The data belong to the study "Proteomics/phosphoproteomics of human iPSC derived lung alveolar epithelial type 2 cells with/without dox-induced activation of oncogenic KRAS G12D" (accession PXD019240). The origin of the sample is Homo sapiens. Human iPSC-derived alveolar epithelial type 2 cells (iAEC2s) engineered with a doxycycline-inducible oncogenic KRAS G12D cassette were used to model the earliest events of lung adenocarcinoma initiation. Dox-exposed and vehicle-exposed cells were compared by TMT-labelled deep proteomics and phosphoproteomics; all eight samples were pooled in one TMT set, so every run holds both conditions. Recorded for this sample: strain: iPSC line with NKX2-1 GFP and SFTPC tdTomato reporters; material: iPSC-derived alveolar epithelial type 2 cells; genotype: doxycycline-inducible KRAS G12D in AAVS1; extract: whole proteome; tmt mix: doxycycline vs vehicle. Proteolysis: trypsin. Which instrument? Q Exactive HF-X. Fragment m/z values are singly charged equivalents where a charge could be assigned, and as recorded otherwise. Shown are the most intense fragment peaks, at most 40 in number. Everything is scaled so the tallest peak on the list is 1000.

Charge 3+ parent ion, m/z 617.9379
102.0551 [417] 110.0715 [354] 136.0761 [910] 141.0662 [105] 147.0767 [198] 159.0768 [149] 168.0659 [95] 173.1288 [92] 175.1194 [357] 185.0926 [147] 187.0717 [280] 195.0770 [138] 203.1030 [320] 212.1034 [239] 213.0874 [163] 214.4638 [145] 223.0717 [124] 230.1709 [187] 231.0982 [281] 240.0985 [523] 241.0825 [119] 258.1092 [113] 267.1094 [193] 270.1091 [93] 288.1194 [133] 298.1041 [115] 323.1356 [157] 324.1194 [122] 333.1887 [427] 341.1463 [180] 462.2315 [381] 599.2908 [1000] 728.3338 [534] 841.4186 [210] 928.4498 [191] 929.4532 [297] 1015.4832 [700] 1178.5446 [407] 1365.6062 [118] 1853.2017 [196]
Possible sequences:
1) [Acetyl]-SGTNLDGNDEFDEQLR - 60%
2) other - 40%
Fragment matches:
175.1194,y1 +R
187.0717,b2 +[Acetyl]-SG
288.1194,b3 +T
270.1091,b3-H2O
102.0551,a1
159.0768,a2